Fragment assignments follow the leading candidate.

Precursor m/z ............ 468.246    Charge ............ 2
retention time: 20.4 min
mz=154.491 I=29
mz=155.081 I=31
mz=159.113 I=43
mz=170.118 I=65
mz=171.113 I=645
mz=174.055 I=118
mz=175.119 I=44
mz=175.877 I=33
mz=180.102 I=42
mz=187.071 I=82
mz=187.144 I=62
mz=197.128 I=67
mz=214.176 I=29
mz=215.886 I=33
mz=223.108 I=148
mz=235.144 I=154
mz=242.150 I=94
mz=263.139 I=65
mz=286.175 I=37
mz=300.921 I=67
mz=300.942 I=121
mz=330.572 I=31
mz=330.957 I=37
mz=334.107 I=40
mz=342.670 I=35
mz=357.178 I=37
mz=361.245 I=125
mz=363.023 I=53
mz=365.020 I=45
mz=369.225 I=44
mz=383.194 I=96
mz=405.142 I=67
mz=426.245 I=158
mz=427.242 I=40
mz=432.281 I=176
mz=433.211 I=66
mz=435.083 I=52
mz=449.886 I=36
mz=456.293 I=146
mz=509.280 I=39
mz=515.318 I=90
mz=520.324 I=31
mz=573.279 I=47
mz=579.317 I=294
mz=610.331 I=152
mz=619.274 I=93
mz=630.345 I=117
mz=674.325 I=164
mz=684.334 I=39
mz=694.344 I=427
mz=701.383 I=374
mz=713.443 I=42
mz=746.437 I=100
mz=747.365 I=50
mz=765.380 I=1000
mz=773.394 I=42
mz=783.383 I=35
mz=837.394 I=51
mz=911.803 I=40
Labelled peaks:
y2 361.245
y3 432.281
y4 579.317
y5 694.344
y6 765.380
y6^2 383.194
b2 171.113
b3 242.150
b4 357.178
y4-64 515.318
y5-64 630.345
y6-64 701.383
y6-18 747.365
internal AD 187.071
internal AK[+86.0368] 286.175
internal ADM[+15.9949] 334.107
internal ADM[+15.9949]A 405.142
internal M[+15.9949]AK[+86.0368] 433.211
Proposed sequence: GLADM[+15.9949]AK[+86.0368]K 85%; else GLADM[+15.9949]AKK[+86.0368] 5%
The doubt is over which residue is modified.
PTMs: oxidation on M5 and hydroxyisobutyrylation on K7
Formula: C39H70N10O14S

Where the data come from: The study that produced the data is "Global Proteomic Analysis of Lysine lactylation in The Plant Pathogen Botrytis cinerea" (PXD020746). enzyme=trypsin. MS2 spectra: HCD, acquired on Q Exactive HF.